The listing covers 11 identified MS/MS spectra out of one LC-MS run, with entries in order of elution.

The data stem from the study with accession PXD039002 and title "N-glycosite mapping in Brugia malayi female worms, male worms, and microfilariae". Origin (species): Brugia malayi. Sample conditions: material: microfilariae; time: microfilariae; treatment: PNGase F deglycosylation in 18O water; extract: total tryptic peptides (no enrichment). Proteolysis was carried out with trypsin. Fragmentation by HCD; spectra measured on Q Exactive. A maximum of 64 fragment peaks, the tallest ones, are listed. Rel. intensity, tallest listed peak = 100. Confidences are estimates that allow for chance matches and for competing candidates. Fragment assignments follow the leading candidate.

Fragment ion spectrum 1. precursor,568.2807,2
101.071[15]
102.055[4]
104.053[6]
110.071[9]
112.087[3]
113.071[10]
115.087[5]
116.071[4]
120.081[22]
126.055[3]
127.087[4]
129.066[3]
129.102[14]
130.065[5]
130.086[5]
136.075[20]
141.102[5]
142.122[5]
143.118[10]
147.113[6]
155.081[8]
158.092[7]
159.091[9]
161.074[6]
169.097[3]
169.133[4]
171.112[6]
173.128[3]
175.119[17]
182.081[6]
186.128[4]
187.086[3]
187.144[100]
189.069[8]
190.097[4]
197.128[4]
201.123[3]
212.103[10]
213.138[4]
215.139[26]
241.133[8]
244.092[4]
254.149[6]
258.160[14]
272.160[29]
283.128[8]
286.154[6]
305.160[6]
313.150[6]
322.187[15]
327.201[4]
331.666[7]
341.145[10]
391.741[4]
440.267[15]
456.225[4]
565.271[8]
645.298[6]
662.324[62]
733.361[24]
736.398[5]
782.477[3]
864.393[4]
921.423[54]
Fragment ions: 175.119 is y1, 322.187 is y2, 565.271 is y5, 662.324 is y6, 331.666 is y6 2+, 733.361 is y7, 864.393 is y8, 921.423 is y9, 215.139 is b2, 272.160 is b3, 158.092 is y1-NH3, 305.160 is y2-NH3, 645.298 is y6-NH3, 197.128 is b2-H2O, 254.149 is b3-H2O, 456.225 is b5-H2O, 187.144 is a2, 127.087 is PG-CO internal, 141.102 is AP-CO internal, 143.118 is LG-CO internal, 155.081 is PG internal, 161.074 is GM-CO internal, 169.097 is AP internal, 171.112 is LG internal, 189.069 is GM internal, 212.103 is PGG internal, 244.092 is GGE internal, 341.145 is PGGE internal, 102.055 is imm E, 104.053 is imm M, 112.087 is imm R-NH3, 120.081 is imm F
Peptide call: TLGMAPGGEFR
Probability: 0.99

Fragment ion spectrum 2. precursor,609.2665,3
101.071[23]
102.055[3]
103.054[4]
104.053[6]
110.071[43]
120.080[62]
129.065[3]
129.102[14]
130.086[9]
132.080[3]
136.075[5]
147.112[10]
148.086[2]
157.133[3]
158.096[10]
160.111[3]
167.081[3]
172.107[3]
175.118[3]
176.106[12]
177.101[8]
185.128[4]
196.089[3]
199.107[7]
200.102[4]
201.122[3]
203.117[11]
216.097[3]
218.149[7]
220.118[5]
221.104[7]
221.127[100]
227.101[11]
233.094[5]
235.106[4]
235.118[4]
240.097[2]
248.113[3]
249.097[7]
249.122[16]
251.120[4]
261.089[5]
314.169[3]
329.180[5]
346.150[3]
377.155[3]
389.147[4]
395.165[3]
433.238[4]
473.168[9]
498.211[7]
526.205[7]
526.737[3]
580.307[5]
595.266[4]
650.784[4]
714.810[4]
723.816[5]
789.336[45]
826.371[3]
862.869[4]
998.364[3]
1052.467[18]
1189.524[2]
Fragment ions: 147.112 is y1, 218.149 is y2, 433.238 is y4, 580.307 is y5, 826.371 is y7, 1052.467 is y9, 526.737 is y9 2+, 1189.524 is y10, 595.266 is y10 2+, 723.816 is y12 2+, 789.336 is y13 2+, 862.869 is y14 2+, 249.122 is b2, 129.102 is y1-H2O, 130.086 is y1-NH3, 201.122 is y2-NH3, 329.180 is y3-NH3, 650.784 is y11-NH3 2+, 714.810 is y12-H2O 2+, 221.127 is a2, 172.107 is QA-CO internal, 199.107 is PE-CO internal, 200.102 is QA internal, 216.097 is SQ internal, 227.101 is PE internal, 233.094 is ME-CO internal, 235.106 is FS internal, 235.118 is HP internal, 261.089 is ME internal, 377.155 is EQH-H2O internal, 389.147 is MEQ internal, 395.165 is EQH internal, 473.168 is PEMD internal, 526.205 is MEQH internal, 101.071 is imm Q, 102.055 is imm E, 104.053 is imm M, 110.071 is imm H, 120.080 is imm F
Peptide call: TFMEQHPEMDFSQAK
Probability: 0.99

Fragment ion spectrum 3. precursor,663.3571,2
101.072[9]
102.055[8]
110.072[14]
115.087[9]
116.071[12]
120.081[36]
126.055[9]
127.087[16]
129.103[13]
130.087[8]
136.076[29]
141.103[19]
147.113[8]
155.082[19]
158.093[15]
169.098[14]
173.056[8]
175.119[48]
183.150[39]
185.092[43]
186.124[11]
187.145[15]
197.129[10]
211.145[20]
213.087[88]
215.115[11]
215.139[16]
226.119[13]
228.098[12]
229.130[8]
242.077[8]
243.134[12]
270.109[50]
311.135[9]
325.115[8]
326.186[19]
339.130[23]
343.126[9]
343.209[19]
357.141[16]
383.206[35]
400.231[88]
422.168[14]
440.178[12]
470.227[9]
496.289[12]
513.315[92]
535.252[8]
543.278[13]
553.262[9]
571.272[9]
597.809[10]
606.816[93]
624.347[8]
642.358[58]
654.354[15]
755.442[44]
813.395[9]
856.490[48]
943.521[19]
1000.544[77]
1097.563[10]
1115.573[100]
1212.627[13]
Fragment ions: 175.119 is y1, 343.209 is y3, 400.231 is y4, 513.315 is y5, 642.358 is y6, 755.442 is y7, 856.490 is y8, 943.521 is y9, 1000.544 is y10, 1115.573 is y11, 1212.627 is y12, 606.816 is y12 2+, 211.145 is b2, 470.227 is b5, 571.272 is b6, 813.395 is b8, 158.093 is y1-NH3, 229.130 is y2-NH3, 326.186 is y3-NH3, 383.206 is y4-NH3, 496.289 is y5-NH3, 624.347 is y6-H2O, 1097.563 is y11-H2O, 597.809 is y12-H2O 2+, 553.262 is b6-H2O, 183.150 is a2, 543.278 is a6, 654.354 is precursor-H2O 2+, 127.087 is GP-CO internal, 141.103 is PA-CO internal, 155.082 is GP internal, 169.098 is PA internal, 173.056 is DG internal, 185.092 is PD-CO internal, 187.145 is TL-CO internal, 197.129 is TL-H2O internal, 213.087 is PD internal, 215.139 is TL internal, 226.119 is GPA internal, 243.134 is LE internal, 270.109 is PDG internal, 357.141 is PDGS internal, 102.055 is imm E
Peptide call: LPDGSTLEIGPAR
Probability: 0.99

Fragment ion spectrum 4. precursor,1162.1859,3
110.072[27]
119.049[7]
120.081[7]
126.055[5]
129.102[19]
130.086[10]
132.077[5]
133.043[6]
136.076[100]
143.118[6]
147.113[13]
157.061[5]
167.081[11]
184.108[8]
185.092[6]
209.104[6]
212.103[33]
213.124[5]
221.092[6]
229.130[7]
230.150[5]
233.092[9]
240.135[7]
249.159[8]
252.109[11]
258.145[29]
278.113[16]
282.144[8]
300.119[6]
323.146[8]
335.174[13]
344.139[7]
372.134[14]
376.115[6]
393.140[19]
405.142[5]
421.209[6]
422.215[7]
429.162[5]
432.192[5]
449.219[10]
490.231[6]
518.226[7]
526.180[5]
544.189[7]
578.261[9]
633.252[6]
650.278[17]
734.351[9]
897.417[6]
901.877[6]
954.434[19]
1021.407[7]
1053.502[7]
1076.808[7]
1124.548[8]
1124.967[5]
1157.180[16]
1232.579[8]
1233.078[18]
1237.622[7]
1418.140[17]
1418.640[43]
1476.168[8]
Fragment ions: 147.113 is y1, 335.174 is y3, 449.219 is y4, 578.261 is y5, 734.351 is y7, 897.417 is y8, 954.434 is y9, 1053.502 is y10, 1124.548 is y11, 1237.622 is y12, 1232.579 is y23 2+, 1418.140 is y26 2+, 258.145 is b3, 421.209 is b4, 650.278 is b6, 1021.407 is b9, 129.102 is y1-H2O, 130.086 is y1-NH3, 432.192 is y4-NH3, 240.135 is b3-H2O, 518.226 is b5-NH3, 633.252 is b6-NH3, 230.150 is a3, 167.081 is PS-H2O internal, 184.108 is PN-CO internal, 185.092 is PS internal, 209.104 is HA internal, 212.103 is PN internal, 221.092 is GY internal, 252.109 is NH internal, 278.113 is YN internal, 300.119 is PSD internal, 323.146 is NHA internal, 372.134 is PNC[Carbamidomethyl] internal, 393.140 is YND internal, 422.215 is VNHA internal, 429.162 is PSDE internal, 544.189 is PSDED internal, 110.072 is imm H, 133.043 is imm C(cam), 136.076 is imm Y, 1233.078 is y23 2+ 13C, 1418.640 is y26 2+ 13C
Peptide call: SGIYNDPNC[Carbamidomethyl]PSDEDYVNHAVLAVGYGVENGMK
Probability: 0.90

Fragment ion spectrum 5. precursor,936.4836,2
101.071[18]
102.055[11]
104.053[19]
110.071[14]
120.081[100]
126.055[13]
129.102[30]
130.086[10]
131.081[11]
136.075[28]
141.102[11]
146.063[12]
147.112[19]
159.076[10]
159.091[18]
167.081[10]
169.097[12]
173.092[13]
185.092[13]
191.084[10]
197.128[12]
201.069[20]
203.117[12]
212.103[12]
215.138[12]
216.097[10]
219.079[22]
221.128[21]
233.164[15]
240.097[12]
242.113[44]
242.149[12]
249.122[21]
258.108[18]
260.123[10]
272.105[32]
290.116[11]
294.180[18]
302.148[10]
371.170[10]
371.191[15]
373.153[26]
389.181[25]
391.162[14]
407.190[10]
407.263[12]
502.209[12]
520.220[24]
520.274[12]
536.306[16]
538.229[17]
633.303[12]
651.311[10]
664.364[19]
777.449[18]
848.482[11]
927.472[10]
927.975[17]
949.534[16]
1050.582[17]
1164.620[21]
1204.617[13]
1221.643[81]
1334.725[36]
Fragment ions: 147.112 is y1, 294.180 is y2, 407.263 is y3, 536.306 is y4, 664.364 is y5, 777.449 is y6, 848.482 is y7, 949.534 is y8, 1050.582 is y9, 1164.620 is y10, 1221.643 is y11, 1334.725 is y12, 219.079 is b2, 290.116 is b3, 391.162 is b4, 538.229 is b5, 651.311 is b6, 129.102 is y1-H2O, 130.086 is y1-NH3, 1204.617 is y11-NH3, 201.069 is b2-H2O, 272.105 is b3-H2O, 373.153 is b4-H2O, 520.220 is b5-H2O, 633.303 is b6-H2O, 191.084 is a2, 927.472 is precursor-H2O 2+, 131.081 is SA-CO internal, 159.076 is SA internal, 173.092 is AT internal, 216.097 is NT internal, 221.128 is TF-CO internal, 240.097 is QE-H2O internal, 242.113 is SAT-H2O internal, 242.149 is IQ internal, 249.122 is TF internal, 258.108 is QE internal, 260.123 is SAT internal, 371.191 is IQE internal, 407.190 is SATF internal, 101.071 is imm Q, 102.055 is imm E, 104.053 is imm M, 120.081 is imm F, 927.975 is precursor-H2O 2+ 13C
Peptide call: MSATFIGNTTAIQELFK
Probability: 0.99

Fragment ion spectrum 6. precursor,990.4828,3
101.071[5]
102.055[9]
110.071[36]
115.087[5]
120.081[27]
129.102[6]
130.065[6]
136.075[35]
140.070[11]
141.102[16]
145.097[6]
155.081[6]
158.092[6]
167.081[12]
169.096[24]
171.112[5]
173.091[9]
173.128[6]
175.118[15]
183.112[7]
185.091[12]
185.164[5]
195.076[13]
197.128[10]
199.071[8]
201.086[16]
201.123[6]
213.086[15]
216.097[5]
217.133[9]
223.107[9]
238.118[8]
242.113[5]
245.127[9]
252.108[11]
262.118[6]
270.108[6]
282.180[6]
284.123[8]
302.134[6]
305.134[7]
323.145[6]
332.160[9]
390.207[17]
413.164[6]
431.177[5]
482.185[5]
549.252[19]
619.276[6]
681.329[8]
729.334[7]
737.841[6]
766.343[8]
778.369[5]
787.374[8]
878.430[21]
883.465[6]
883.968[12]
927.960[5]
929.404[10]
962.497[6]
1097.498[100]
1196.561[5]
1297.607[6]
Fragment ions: 175.118 is y1, 390.207 is y3, 619.276 is y5, 766.343 is y6, 929.404 is y7, 1097.498 is y9, 549.252 is y9 2+, 1196.561 is y10, 1297.607 is y11, 302.134 is b3, 431.177 is b4, 737.841 is b14 2+, 787.374 is b15 2+, 158.092 is y1-NH3, 213.086 is b2-H2O, 284.123 is b3-H2O, 413.164 is b4-H2O, 729.334 is b14-NH3 2+, 778.369 is b15-H2O 2+, 878.430 is b17-H2O 2+, 927.960 is b18-H2O 2+, 102.055 is a1, 141.102 is PA-CO internal, 145.097 is TA-CO internal, 155.081 is TA-H2O internal, 169.096 is PA internal, 171.112 is LG internal, 173.091 is TA internal, 173.128 is TV-CO internal, 183.112 is TV-H2O internal, 197.128 is VP internal, 201.086 is AE internal, 201.123 is TV internal, 216.097 is SQ internal, 252.108 is HN internal, 262.118 is FN internal, 323.145 is HNA internal, 332.160 is PAY internal, 101.071 is imm Q, 110.071 is imm H, 120.081 is imm F, 136.075 is imm Y
Peptide call: ETAESYLGTTVHNAVVTVPAYFNDSQR
Probability: 0.90

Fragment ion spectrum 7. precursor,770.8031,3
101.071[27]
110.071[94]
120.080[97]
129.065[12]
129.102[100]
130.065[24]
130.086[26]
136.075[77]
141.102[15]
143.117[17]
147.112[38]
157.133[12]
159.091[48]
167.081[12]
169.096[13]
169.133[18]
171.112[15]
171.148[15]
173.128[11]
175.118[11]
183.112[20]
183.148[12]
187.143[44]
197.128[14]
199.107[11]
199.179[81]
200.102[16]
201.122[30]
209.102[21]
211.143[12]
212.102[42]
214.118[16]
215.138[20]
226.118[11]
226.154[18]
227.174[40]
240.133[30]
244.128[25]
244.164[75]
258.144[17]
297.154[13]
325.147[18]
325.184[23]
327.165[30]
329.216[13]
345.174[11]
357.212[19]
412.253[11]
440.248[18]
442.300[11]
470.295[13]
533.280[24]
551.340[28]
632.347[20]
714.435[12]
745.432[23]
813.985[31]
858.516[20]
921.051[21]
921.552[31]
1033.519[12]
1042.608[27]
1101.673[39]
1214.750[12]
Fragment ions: 147.112 is y1, 244.164 is y2, 1101.673 is y10, 551.340 is y10 2+, 1214.750 is y11, 714.435 is y14 2+, 813.985 is y16 2+, 921.051 is y18 2+, 1042.608 is y21 2+, 227.174 is b2, 470.295 is b5, 129.102 is y1-H2O, 130.086 is y1-NH3, 226.154 is y2-H2O, 199.179 is a2, 442.300 is a5, 214.118 is GGV internal, 226.118 is SGV-H2O internal, 240.133 is LSG-H2O internal, 244.128 is SGV internal, 258.144 is LSG internal, 325.184 is LPN internal, 345.174 is SGVT internal, 357.212 is LSGV internal, 533.280 is PNIHA internal, 632.347 is PNIHAV internal, 101.071 is imm Q, 110.071 is imm H, 921.552 is y18 2+ 13C
Peptide call: LLSGVTIAQGGVLPNIHAVLLPK
Probability: 0.90

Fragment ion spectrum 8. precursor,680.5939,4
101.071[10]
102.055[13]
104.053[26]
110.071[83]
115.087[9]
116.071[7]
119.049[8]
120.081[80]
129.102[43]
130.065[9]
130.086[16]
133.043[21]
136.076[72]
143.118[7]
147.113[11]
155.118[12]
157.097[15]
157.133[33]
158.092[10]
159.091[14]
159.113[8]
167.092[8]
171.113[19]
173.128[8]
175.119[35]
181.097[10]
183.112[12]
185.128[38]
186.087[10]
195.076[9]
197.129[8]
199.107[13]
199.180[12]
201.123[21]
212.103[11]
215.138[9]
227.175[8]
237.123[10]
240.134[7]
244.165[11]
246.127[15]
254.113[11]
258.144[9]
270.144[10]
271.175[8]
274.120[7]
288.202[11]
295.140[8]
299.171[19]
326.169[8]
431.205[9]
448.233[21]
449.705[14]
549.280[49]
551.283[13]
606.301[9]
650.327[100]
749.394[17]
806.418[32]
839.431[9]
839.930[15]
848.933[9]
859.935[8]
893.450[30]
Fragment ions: 175.119 is y1, 288.202 is y2, 448.233 is y3, 549.280 is y4, 650.327 is y5, 749.394 is y6, 806.418 is y7, 893.450 is y8, 185.128 is b2, 299.171 is b3, 158.092 is y1-NH3, 431.205 is y3-NH3, 839.431 is b16-H2O 2+, 839.930 is b16-NH3 2+, 157.133 is a2, 271.175 is a3, 129.102 is GV-CO internal, 157.097 is GV internal, 171.113 is PT-CO internal, 173.128 is VT-CO internal, 181.097 is PT-H2O internal, 183.112 is VT-H2O internal, 186.087 is AN internal, 199.107 is PT internal, 201.123 is VT internal, 212.103 is NP internal, 240.134 is GVT-H2O internal, 246.127 is C[Carbamidomethyl]L-CO internal, 258.144 is GVT internal, 274.120 is C[Carbamidomethyl]L internal, 104.053 is imm M, 110.071 is imm H, 133.043 is imm C(cam), 136.076 is imm Y
Peptide call: LANPTYGDLNHLVSVTMSGVTTC[Carbamidomethyl]LR
Probability: 0.90

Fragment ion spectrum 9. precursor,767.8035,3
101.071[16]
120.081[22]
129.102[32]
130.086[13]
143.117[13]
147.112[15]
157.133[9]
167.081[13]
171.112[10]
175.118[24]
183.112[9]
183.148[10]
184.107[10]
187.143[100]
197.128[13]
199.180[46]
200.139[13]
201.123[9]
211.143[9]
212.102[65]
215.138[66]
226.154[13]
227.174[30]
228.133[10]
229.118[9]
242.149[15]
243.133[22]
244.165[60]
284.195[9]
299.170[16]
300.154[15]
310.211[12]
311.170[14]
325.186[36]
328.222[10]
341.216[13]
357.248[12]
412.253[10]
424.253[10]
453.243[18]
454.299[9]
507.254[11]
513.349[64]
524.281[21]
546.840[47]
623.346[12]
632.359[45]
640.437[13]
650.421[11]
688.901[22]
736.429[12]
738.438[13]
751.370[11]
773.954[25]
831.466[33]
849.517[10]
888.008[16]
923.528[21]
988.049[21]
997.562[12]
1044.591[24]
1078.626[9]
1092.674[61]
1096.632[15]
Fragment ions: 147.112 is y1, 244.165 is y2, 357.248 is y3, 640.437 is y6, 1092.674 is y10, 546.840 is y10 2+, 227.174 is b2, 454.299 is b5, 997.562 is b11, 1096.632 is b12, 129.102 is y1-H2O, 130.086 is y1-NH3, 226.154 is y2-H2O, 650.421 is b7-H2O, 1078.626 is b12-H2O, 199.180 is a2, 228.133 is AGV internal, 242.149 is LAG internal, 284.195 is AVL internal, 299.170 is QAV internal, 310.211 is VLP internal, 325.186 is LPN internal, 341.216 is LAGV internal, 412.253 is IQAV internal, 424.253 is VLPN internal, 453.243 is PNIQ internal, 524.281 is PNIQA internal, 623.346 is PNIQAV internal, 101.071 is imm Q
Peptide call: LLAGVTISQGGVLPNIQAVLLPK
Probability: 0.90

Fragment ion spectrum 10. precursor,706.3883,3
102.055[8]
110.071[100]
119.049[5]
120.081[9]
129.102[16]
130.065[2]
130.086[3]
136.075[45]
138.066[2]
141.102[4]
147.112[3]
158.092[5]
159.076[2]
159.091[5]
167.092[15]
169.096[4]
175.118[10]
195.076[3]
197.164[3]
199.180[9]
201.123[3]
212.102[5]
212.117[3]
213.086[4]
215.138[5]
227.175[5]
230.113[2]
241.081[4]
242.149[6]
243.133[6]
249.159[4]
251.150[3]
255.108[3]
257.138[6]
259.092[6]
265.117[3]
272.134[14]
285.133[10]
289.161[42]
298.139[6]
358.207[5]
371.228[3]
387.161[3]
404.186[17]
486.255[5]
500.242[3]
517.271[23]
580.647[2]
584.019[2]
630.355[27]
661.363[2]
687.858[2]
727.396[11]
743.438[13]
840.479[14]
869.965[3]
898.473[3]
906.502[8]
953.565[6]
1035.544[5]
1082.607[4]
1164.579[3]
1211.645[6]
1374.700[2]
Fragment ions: 175.118 is y1, 289.161 is y2, 404.186 is y3, 517.271 is y4, 630.355 is y5, 743.438 is y6, 906.502 is y7, 1035.544 is y8, 1164.579 is y9, 371.228 is b3, 486.255 is b4, 727.396 is b7, 840.479 is b8, 953.565 is b9, 1082.607 is b10, 1211.645 is b11, 1374.700 is b12, 687.858 is b12 2+, 158.092 is y1-NH3, 272.134 is y2-NH3, 387.161 is y3-NH3, 500.242 is y4-NH3, 199.180 is LL-CO internal, 215.138 is IE-CO internal, 227.175 is LL internal, 241.081 is EE-H2O internal, 242.149 is LGA internal, 243.133 is IE internal, 259.092 is EE internal, 102.055 is imm E, 136.075 is imm Y
Peptide call: KIEDLGALLEEYLILDNR
Probability: 0.99

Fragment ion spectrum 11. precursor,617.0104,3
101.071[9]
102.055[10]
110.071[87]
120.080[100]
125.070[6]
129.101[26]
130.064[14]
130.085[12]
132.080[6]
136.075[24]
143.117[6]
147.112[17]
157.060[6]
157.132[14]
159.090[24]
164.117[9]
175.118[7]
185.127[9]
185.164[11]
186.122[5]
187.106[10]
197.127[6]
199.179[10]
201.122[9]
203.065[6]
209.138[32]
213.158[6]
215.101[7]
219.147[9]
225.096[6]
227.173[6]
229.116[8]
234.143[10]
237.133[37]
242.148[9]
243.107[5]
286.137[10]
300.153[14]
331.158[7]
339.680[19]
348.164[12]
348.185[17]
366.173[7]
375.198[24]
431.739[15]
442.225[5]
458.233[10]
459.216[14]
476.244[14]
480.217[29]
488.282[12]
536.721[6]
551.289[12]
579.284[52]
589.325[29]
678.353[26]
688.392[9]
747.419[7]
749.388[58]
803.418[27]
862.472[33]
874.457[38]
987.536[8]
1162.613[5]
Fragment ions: 147.112 is y1, 234.143 is y2, 348.185 is y3, 476.244 is y4, 589.325 is y5, 688.392 is y6, 803.418 is y7, 874.457 is y8, 987.536 is y9, 237.133 is b2, 366.173 is b3, 480.217 is b4, 579.284 is b5, 678.353 is b6, 339.680 is b6 2+, 749.388 is b7, 375.198 is b7 2+, 862.472 is b8, 431.739 is b8 2+, 488.282 is b9 2+, 129.101 is y1-H2O, 130.085 is y1-NH3, 331.158 is y3-NH3, 458.233 is y4-H2O, 459.216 is y4-NH3, 348.164 is b3-H2O, 209.138 is a2, 551.289 is a5, 157.132 is AL-CO internal, 185.127 is AL internal, 185.164 is VL-CO internal, 187.106 is DV-CO internal, 199.179 is LL-CO internal, 201.122 is VE-CO internal, 213.158 is VL internal, 215.101 is DV internal, 227.173 is LL internal, 229.116 is VE internal, 242.148 is LQ internal, 243.107 is QN internal, 286.137 is ADV internal, 300.153 is LAD internal, 442.225 is VENV internal, 101.071 is imm Q, 102.055 is imm E, 110.071 is imm H
Peptide call: HVENVVALLADVLQNSK
Probability: 0.99